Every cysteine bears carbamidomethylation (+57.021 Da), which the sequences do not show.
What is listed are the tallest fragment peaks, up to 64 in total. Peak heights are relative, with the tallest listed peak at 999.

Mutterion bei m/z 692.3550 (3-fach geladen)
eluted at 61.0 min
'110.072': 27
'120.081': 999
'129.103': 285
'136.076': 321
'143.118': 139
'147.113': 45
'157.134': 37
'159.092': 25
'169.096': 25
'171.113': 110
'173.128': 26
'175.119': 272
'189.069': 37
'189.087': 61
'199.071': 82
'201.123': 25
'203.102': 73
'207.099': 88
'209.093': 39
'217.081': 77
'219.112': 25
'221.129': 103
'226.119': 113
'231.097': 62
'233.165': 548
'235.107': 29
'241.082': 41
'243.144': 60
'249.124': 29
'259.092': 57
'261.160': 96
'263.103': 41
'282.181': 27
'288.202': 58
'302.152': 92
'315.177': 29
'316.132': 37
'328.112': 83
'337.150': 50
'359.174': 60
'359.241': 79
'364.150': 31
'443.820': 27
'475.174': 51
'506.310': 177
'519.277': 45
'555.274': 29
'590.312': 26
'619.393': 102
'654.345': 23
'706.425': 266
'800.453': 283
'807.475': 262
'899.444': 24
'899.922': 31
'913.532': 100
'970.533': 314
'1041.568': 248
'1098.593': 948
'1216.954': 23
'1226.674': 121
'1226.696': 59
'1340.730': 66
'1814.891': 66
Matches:
1) IFDTEENKGAYTSLFAIR [confident, 99%]
Modified residues: none | Formula: C94H143N23O30 | Monoisotopic mass: 2074.0371 Da | Backbone bonds with an ion: 13 of 17 | Protein match: Uncharacterized protein (TPHV1_30160, A0A0B7GZ68) | Position in protein: 772-789
Peaks accounted for: 120.081 is imm. F | 136.076 is imm. Y | 173.128 is int. SL-CO | 175.119 is y1+ | 189.087 is int. TS | 199.071 is int. DT-H2O | 201.123 is int. SL | 203.102 is int. TE-CO | 217.081 is int. DT | 219.112 is int. FA | 231.097 is int. TE | 233.165 is a2+ | 235.107 is int. AY | 241.082 is int. EE-H2O | 243.144 is int. NK | 259.092 is int. EE | 261.160 is b2+ | 263.103 is int. FD | 288.202 is y2+ | 359.241 is y3+ | 364.150 is int. FDT | 506.310 is y4+ | 619.393 is y5+ | 706.425 is y6+ | 807.475 is y7+ | 899.444 is y16-NH3++ | 970.533 is y8+ | 1041.568 is y9+ | 1098.593 is y10+ | 1226.696 is y11+ | 1340.730 is y12+ | 1814.891 is y16+
Another precursor seems to contribute: AVMGILPLASGEVK, charge 2, m/z 692.90; its peaks: 147.113 is y1+ | 171.113 is b2+ | 302.152 is b3+ | 359.174 is b4+ | 519.277 is y5+ | 590.312 is y6+ | 800.453 is y8+ | 913.532 is y9+

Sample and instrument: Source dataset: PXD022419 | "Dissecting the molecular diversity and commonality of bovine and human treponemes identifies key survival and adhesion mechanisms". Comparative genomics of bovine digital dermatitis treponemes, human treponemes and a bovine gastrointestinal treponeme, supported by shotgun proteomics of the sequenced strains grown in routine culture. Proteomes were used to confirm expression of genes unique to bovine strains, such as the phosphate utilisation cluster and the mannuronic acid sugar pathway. Recorded for this sample: material: cell pellet. The proteins were cleaved with trypsin. Spectrometer: Q Exactive.